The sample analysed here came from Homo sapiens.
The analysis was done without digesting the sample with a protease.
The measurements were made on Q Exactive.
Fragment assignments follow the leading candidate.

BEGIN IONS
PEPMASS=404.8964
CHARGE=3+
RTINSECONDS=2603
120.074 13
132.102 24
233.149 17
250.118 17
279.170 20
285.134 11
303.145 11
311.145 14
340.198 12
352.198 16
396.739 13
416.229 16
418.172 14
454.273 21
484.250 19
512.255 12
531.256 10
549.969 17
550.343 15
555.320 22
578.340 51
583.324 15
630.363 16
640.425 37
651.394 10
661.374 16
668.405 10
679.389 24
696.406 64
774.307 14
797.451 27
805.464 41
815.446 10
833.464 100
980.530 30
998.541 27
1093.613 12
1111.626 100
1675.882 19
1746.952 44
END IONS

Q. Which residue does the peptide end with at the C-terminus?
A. Leucine or isoleucine, symbol L/I.

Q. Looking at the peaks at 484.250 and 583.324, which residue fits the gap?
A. The interval measures 99.074 and matches valine (V), residue mass 99.068.

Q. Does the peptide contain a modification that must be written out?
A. None.

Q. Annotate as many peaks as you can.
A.
132.102	y1
279.170	y2
352.198	int(TLH)
416.229	y3
484.250	b4
583.324	b5
630.363	y5
696.406	int(PREVTL)
797.451	b7
1093.613	y9-H2O
1111.626	y9

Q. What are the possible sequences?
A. TPREVTLHFL
Confidence in the match: 0.99